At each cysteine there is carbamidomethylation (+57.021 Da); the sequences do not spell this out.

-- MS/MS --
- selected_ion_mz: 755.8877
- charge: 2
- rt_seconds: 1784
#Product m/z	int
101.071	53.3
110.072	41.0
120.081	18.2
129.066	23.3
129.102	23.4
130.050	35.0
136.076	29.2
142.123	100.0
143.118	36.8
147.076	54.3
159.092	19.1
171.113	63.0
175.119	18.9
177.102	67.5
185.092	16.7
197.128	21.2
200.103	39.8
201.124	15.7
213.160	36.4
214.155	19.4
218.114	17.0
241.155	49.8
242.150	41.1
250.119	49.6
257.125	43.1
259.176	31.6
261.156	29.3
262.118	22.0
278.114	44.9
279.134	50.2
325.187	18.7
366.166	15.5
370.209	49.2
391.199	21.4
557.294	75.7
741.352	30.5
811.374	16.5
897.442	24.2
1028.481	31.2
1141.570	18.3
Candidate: LGAQIMGVHTGLDAQ
ID confidence: firm
Modifications: none; Elemental formula: C64H107N19O21S; Precursor mass error: -0.1 ppm; Matched intensity: 44%; Cleavages seen: 8 of 14; Neutral mass: 1509.761 Da
Fragment ions: immonium Q 101.071; immonium H 110.072; y1-H2O 129.066; y1-NH3 130.050; a2 143.118; y1 147.076; b2 171.113; y2-H2O 200.103; a3 214.155; y2 218.114; b3 242.150; int. GAQ 257.125; b4 370.209; y7 741.352; y9 897.442; y10 1028.481; y11 1141.570

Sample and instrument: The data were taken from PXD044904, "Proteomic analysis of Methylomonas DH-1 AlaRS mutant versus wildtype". Species: Methylomonas sp. Cell lysate proteins (100 µg) in TEAB reduced with DTT, alkylated with IAA, trypsin-digested, desalted on Oasis HLB; nanoLC on PepMap C18 50 cm, 130 min gradient; Q Exactive Plus positive mode, data-dependent top 12. Recorded for this sample: strain: DH-1; material: cells; medium: nitrate mineral salts medium with 20% methane. Protein digestion was performed with trypsin. Acquisition: HCD on Q Exactive Plus.